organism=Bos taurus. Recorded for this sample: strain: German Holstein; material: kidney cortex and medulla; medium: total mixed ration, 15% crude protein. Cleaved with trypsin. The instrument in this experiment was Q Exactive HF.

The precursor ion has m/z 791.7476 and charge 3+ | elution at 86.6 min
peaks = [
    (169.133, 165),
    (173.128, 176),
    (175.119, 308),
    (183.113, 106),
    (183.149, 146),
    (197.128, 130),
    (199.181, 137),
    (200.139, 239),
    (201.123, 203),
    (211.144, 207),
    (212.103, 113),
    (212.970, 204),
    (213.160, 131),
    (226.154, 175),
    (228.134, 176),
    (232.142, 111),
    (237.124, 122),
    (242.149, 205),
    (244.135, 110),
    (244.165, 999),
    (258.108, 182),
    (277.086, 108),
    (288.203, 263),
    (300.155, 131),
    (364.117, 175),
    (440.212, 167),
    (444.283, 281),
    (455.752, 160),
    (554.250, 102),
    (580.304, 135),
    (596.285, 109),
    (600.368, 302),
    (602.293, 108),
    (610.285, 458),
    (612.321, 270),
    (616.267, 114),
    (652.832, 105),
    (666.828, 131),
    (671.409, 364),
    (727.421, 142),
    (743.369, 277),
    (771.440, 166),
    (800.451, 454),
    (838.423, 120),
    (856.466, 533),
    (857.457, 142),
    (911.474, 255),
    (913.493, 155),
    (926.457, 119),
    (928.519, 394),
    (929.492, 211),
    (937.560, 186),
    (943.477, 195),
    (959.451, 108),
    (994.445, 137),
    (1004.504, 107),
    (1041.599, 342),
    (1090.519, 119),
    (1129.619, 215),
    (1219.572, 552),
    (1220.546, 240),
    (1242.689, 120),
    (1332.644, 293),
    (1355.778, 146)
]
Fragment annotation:
244.17: y2
444.28: y4
600.37: y6
671.41: y7
800.45: y8
928.52: y9
1041.60: y10
201.12: b2
580.30: b5
743.37: b6
856.47: b7
943.48: b8
1090.52: b9
1219.57: b10
610.29: b10++
1332.64: b11
666.83: b11++
226.15: y2-H2O
911.47: y9-NH3
455.75: y9-H2O++
183.11: b2-H2O
173.13: a2
183.15: IP-CO internal
211.14: IP internal
228.13: AGV internal
242.15: LQ internal
258.11: QE internal
277.09: M(ox)E internal
364.12: SM(ox)E internal
Peptide: LSLHEYLSM(ox)ELLQEAGVSIPK (99%)
Modifications: oxidation on M9; Mass error: -3.7 ppm; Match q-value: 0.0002; Protein's organism: Bos taurus; Termini: one end was not made by the enzyme; Order not shown by the fragments: L1-S2, L3-E5, G16-V17, S18-I19, P20-K21